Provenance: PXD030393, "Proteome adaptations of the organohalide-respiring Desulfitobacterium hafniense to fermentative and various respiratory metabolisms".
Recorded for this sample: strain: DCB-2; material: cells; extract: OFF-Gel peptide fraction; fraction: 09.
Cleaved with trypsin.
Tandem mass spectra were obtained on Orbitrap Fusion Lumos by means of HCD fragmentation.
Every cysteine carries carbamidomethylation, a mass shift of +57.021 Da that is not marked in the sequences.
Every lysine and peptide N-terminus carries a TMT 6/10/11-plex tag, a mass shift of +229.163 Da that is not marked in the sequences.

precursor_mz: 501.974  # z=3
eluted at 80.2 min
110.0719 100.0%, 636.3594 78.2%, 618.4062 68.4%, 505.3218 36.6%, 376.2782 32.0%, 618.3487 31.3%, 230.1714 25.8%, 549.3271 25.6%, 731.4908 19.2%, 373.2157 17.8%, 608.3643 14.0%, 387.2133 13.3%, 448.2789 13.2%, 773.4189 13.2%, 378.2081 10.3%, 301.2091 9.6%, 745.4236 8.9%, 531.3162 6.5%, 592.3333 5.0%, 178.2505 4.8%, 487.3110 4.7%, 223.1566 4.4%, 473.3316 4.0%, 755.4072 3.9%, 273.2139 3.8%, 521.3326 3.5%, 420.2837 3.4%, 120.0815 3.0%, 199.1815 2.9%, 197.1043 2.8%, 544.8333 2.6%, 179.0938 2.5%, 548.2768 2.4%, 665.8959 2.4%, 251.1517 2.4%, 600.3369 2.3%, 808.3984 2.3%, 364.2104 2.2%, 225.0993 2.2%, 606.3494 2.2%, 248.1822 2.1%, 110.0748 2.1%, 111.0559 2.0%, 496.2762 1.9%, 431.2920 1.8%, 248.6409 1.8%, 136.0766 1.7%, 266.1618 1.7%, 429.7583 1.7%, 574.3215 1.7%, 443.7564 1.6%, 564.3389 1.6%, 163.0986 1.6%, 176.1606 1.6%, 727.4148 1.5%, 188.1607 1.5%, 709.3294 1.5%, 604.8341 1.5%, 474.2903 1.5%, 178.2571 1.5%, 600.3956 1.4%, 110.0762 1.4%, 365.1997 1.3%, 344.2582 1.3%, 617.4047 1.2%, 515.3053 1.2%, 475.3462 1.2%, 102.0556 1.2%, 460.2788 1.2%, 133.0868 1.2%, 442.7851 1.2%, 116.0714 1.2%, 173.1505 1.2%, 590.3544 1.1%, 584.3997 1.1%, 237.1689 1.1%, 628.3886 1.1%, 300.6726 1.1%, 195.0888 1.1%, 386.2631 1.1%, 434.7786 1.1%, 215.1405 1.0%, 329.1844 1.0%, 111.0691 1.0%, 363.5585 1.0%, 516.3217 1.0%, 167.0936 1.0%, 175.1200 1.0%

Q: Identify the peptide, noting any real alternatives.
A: AFTSHILEK (0.99)

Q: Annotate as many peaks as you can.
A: 376.2782 -> y1, 505.3218 -> y2, 618.4062 -> y3, 731.4908 -> y4, 434.7786 -> y5++, 301.2091 -> b1, 448.2789 -> b2, 549.3271 -> b3, 636.3594 -> b4, 773.4189 -> b5, 387.2133 -> b5++, 443.7564 -> b6++, 487.3110 -> y2-H2O, 600.3956 -> y3-H2O, 531.3162 -> b3-H2O, 618.3487 -> b4-H2O, 755.4072 -> b5-H2O, 378.2081 -> b5-H2O++, 273.2139 -> a1, 420.2837 -> a2, 521.3326 -> a3, 608.3643 -> a4, 745.4236 -> a5, 197.1043 -> internal-SH-CO, 223.1566 -> internal-HI-CO, 225.0993 -> internal-SH, 251.1517 -> internal-HI, 102.0556 -> imm. E, 110.0719 -> imm. H, 120.0815 -> imm. F, 230.1714 -> intact tag